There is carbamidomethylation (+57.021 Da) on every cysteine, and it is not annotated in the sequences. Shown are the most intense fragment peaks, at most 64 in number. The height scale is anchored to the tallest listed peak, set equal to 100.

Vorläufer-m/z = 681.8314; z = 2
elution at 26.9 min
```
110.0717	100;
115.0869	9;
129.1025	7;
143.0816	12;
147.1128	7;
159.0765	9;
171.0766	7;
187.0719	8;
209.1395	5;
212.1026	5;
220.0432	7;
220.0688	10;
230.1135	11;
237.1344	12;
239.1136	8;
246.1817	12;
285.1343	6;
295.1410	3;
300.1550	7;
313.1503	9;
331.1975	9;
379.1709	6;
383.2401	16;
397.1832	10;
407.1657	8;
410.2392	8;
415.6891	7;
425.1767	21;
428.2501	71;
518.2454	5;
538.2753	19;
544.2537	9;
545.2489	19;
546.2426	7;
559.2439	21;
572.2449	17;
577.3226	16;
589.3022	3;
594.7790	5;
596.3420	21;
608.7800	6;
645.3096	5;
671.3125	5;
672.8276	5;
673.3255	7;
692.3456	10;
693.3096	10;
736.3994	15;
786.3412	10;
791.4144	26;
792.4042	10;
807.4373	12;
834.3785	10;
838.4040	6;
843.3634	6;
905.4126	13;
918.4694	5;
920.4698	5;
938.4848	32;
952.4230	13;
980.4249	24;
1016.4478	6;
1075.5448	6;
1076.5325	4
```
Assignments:
m/z 147.1128: y1 +K
m/z 246.1817: y2 +V
m/z 383.2401: y3 +H
m/z 577.3226: y5 +GH
m/z 692.3456: y6 +D
m/z 791.4144: y7 +V
m/z 938.4848: y8 +F
m/z 1075.5448: y9 +H
m/z 538.2753: y9^2
m/z 187.0719: b2 +DA
m/z 425.1767: b4 +TH
m/z 572.2449: b5 +F
m/z 671.3125: b6 +V
m/z 786.3412: b7 +D
m/z 843.3634: b8 +G
m/z 980.4249: b9 +H
m/z 559.2439: b10^2 +H
m/z 608.7800: b11^2 +V
m/z 129.1025: y1-18
m/z 920.4698: y8-18
m/z 407.1657: b4-18
m/z 159.0765: a2
m/z 397.1832: a4
m/z 544.2537: a5
m/z 952.4230: a9
m/z 672.8276: precursor-18^2
m/z 673.3255: precursor-17^2
m/z 209.1395: internal-HV-28
m/z 237.1344: internal-HV
m/z 239.1136: internal-TH
m/z 285.1343: internal-HF
m/z 110.0717: immonium H
Candidates:
  DATHFVDGHHVK - 0.99
Modifications: none; Formula: C60H87N19O18; Calculated mass: 1361.6476 Da; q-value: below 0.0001; Protein: Mitochondrial import inner membrane translocase subunit TIM50-C (ttm50, Q9W4V8); Protein's organism: Drosophila melanogaster; Measured neutral mass: 1361.648 Da; Residues whose order the peaks leave open: D1-A2

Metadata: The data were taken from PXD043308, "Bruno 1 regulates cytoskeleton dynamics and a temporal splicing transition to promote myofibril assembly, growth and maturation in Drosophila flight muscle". Sample organism: Drosophila melanogaster. Recorded for this sample: material: flight muscle. The enzyme used for digestion was trypsin. Mass spectrometer Q Exactive HF, fragmentation HCD.